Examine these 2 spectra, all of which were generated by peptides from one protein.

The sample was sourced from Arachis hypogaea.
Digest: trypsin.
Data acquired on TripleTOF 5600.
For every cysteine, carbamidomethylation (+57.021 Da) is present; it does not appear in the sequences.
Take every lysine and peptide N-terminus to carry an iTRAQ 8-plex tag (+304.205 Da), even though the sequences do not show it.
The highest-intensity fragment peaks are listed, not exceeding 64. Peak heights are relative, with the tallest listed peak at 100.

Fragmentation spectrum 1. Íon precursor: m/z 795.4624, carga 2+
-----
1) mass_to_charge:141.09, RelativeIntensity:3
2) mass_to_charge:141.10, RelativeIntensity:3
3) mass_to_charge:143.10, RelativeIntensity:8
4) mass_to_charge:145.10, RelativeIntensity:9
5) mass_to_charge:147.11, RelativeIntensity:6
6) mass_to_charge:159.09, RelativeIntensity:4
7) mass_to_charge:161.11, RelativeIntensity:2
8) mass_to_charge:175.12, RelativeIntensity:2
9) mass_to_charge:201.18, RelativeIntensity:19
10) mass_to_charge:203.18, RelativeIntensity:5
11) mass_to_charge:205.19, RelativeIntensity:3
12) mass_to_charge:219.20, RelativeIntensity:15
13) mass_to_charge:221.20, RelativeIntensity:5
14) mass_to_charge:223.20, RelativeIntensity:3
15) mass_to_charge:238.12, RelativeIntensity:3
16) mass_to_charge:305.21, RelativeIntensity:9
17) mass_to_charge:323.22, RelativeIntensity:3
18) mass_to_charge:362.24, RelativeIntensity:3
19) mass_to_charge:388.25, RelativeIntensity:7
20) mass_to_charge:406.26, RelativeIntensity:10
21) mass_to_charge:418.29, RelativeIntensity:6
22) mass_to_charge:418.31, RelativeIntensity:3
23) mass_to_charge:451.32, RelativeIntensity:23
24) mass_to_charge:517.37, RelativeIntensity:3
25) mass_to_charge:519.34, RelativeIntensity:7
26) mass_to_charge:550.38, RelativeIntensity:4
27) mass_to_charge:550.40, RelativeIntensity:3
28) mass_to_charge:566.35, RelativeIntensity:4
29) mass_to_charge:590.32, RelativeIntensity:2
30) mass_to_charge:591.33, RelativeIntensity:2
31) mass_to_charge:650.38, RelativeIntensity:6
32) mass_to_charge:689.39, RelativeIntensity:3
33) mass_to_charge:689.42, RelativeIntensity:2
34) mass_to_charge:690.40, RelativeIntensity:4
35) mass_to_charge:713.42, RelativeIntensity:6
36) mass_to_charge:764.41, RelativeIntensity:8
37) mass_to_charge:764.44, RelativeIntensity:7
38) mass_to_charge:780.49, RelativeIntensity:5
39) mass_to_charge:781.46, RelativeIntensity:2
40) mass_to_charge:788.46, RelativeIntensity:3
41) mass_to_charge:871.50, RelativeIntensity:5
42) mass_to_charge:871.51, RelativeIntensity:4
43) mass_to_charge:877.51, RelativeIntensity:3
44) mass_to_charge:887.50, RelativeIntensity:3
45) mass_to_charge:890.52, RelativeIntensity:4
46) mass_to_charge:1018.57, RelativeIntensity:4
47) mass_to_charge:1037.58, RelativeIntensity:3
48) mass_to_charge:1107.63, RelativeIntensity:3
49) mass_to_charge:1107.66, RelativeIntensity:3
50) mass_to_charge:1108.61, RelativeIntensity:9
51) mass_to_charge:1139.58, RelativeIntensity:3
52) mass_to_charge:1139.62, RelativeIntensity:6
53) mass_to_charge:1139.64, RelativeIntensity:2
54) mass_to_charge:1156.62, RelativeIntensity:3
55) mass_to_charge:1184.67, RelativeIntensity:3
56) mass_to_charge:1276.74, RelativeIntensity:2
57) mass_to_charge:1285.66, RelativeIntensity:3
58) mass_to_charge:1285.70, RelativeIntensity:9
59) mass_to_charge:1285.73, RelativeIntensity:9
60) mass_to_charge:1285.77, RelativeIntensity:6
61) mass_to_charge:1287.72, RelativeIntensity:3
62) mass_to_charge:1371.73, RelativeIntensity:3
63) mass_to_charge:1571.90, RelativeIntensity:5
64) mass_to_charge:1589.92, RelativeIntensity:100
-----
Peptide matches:
#1 TLMNIFDK	secure
Assigned peaks: y1 +K = 451.32, y2 +D = 566.35, y3 +F = 713.42, y7 = 1184.67, b1 +T = 406.26, b2 +L = 519.34, b3 +M = 650.38, b4 +N = 764.41, b5 +I = 877.51, b7 +FD = 1139.62, prec = 1589.92, intact tag = 305.21

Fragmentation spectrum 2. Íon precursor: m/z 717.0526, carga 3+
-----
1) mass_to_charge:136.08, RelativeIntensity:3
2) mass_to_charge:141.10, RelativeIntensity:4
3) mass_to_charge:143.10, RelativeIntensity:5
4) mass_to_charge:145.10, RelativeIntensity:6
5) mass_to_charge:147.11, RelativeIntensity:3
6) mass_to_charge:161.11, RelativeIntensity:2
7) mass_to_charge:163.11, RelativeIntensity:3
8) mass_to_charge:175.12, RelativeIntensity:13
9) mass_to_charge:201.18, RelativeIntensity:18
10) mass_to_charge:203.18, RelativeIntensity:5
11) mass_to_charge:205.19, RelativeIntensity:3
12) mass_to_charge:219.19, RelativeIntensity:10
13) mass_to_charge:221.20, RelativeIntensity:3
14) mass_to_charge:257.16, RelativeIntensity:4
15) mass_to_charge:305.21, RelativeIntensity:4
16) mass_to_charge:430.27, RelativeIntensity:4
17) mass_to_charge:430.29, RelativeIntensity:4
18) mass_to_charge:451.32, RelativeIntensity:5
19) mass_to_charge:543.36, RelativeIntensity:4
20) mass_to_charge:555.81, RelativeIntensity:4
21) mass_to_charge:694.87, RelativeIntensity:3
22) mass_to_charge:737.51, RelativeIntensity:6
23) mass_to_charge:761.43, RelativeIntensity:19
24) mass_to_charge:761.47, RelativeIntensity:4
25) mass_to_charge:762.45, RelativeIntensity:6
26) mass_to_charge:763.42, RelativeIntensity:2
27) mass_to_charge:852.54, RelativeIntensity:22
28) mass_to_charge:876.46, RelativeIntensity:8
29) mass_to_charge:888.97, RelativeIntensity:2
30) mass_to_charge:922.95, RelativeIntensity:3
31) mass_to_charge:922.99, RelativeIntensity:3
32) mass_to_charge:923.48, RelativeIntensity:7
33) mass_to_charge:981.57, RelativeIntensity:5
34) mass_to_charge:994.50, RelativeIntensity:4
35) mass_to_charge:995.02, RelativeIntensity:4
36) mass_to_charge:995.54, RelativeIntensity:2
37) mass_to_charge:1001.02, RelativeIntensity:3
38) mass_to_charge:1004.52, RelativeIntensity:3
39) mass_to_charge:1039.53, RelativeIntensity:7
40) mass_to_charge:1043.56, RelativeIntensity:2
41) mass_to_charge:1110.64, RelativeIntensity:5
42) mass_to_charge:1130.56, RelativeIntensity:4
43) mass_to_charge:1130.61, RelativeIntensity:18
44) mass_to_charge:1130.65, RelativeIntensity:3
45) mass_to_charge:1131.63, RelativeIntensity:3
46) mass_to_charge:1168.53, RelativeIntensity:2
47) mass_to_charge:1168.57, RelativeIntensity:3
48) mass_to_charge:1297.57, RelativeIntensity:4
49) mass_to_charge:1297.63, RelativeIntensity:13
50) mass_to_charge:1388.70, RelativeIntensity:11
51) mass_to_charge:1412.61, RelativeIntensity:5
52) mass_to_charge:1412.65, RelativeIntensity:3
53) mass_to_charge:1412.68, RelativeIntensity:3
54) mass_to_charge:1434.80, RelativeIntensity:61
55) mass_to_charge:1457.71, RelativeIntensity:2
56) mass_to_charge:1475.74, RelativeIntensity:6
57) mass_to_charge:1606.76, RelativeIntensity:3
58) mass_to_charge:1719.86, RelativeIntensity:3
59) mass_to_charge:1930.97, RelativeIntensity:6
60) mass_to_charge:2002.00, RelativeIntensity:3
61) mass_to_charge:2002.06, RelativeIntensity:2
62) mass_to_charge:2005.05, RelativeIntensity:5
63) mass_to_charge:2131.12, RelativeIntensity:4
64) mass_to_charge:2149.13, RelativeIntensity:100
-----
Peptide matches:
#1 KDEEYDSMLGVVR	secure
Assigned peaks: y1 +R = 175.12, y4 +GVV = 430.29, y5 +L = 543.36, y7 +SM = 761.43, y8 +D = 876.46, y9 +Y = 1039.53, y10 +E = 1168.57, y11 +E = 1297.63, y12 +D = 1412.65, b1 +K = 737.51, b2 +D = 852.54, b3 +E = 981.57, b4 +E = 1110.64, b4^2 = 555.81, b6 +YD = 1388.70, b6^2 = 694.87, b7 +S = 1475.74, b8 +M = 1606.76, b9 +L = 1719.86, b10^2 +G = 888.97, y2-NH3 = 257.16, b7-H2O = 1457.71, prec = 2149.13, Y immonium = 136.08, intact tag = 305.21

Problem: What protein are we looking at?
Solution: Gamma carbonic anhydrase 1 (Ahy_B06g086132, A0A444YWV3).

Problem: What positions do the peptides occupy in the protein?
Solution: TLMNIFDK (44-51), KDEEYDSMLGVVR (238-250).

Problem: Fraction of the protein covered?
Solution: 21 of 273 residues; coverage 8%.